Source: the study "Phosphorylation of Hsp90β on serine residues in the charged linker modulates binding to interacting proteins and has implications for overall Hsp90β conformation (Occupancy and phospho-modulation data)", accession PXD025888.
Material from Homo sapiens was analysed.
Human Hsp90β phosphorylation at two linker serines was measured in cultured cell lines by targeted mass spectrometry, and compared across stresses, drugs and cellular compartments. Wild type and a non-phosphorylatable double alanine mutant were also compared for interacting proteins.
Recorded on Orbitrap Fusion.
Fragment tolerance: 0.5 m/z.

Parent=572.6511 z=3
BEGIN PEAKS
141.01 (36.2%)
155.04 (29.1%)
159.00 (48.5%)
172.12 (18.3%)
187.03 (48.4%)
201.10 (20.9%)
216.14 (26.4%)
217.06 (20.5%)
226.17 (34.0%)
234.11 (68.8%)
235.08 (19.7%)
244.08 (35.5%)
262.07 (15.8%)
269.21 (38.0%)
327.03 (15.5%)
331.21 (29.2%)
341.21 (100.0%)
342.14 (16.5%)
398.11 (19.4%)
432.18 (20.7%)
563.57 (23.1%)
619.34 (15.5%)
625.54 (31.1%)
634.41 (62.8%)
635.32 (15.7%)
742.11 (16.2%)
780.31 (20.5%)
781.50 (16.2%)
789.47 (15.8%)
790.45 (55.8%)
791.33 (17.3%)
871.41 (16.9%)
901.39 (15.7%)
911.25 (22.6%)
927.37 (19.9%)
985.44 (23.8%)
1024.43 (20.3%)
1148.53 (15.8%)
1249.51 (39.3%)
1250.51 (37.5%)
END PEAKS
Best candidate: K[Label:13C(6)15N(2)]PPK[Label:13C(6)15N(2)]PQLMANYYNK[Label:13C(6)15N(2)], probability 99%
Error: +1.4 ppm | From protein: Eukaryotic translation initiation factor 3 subunit A (EIF3A, Q14152) | Neutral mass: 1714.931 Da | Order not shown by the fragments: P5-Q6, A9-Y11
Annotated peaks: 155.04 y1, 269.21 y2, 432.18 y3, 780.31 y6, 911.25 y7, 1024.43 y8, 1249.51 y10, 625.54 y10^2+, 742.11 y12^2+, 790.45 y13^2+, 234.11 b2, 331.21 b3, 216.14 b2-H2O, 1250.51 y10 isotope